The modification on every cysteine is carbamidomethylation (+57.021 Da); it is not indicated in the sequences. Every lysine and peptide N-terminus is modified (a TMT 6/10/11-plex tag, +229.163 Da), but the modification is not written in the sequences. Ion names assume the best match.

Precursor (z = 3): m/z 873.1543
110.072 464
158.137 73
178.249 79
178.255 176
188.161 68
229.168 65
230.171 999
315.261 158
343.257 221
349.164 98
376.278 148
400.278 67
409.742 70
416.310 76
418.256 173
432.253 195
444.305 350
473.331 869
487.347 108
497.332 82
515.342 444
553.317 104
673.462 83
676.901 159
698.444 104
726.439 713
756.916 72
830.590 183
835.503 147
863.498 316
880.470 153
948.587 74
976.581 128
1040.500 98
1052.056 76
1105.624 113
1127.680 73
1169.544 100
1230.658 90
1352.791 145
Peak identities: immonium H = 110.072; tag ion = 230.171; a1 = 315.261; b1 = 343.257; internal-PNH = 349.164; y1 = 376.278; a2 = 416.310; b6 2+ = 432.253; b2 = 444.305; y2 = 473.331; a3 = 487.347; b3-H2O = 497.332; b3 = 515.342; b8 2+ = 553.317; y7 2+ = 676.901; a5 = 698.444; b5 = 726.439; y8 2+ = 756.916; y3 = 830.590; a6 = 835.503; b6 = 863.498; internal-PQCHK = 880.470; a7 = 948.587; b7 = 976.581; y13 2+ = 1052.056; b8 = 1105.624; y5 = 1127.680; y7 = 1352.791
Top hit: LTAPNHIECPQCHKPK - very high
PTMs: only the fixed ones | Precursor error: +6.6 ppm | Explained intensity: 86% | Bonds covered: 12 of 15 | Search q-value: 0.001 | Residues whose order the peaks leave open: P4-N5, P10-Q11, C12-H13

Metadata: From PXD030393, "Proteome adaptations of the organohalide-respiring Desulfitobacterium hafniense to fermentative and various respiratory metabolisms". Material from Desulfitobacterium hafniense DCB-2 was analysed. Sample details: strain: DCB-2; material: cells; extract: OFF-Gel peptide fraction; fraction: 11. The digest was prepared with trypsin. The fragmentation method was HCD, and the measurements were made on Orbitrap Fusion Lumos.